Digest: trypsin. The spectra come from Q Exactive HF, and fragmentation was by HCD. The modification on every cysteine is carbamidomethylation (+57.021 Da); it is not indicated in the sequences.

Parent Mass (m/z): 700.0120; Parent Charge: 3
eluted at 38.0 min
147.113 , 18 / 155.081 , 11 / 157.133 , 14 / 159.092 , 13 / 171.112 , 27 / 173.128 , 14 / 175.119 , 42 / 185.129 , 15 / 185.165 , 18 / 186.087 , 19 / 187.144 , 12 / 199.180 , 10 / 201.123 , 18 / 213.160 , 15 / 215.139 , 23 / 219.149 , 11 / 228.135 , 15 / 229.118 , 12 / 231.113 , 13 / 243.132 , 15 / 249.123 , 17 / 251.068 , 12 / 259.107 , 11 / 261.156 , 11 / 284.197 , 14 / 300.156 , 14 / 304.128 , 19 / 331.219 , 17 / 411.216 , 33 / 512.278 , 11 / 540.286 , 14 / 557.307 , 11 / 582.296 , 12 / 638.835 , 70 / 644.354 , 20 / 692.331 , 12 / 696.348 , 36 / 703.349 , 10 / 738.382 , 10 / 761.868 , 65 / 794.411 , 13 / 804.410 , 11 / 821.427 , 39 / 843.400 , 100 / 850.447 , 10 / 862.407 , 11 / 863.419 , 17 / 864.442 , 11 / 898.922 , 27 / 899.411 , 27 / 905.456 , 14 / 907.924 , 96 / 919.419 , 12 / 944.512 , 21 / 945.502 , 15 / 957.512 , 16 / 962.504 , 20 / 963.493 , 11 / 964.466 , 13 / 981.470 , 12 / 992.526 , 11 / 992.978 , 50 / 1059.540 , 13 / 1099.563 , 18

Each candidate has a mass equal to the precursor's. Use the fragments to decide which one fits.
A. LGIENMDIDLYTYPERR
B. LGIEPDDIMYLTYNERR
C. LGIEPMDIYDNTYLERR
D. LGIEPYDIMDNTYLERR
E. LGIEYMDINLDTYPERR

LGIEYMDINLDTYPERR, listed as E. Matching the b and y ions to the spectrum gives 11 for A, 8 for B, 8 for C, 8 for D and 14 for E.

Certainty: 0.99
Peak assignments: y1 = 175.119; y2 = 331.219; y6 = 821.427; y6 2+ = 411.216; y9 2+ = 582.296; y10 2+ = 638.835; y11 2+ = 696.348; y12 2+ = 761.868; y13 2+ = 843.400; y14 2+ = 907.924; y15 2+ = 964.466; y16 2+ = 992.978; b2 = 171.112; b3 = 284.197; y4-NH3 = 540.286; y5-NH3 = 703.349; y7-NH3 = 919.419; y14-H2O 2+ = 898.922; y14-NH3 2+ = 899.411; internal DI-CO = 201.123; internal IE-CO = 215.139; internal IN = 228.135; internal DI = 229.118; internal IE = 243.132; internal GIE = 300.156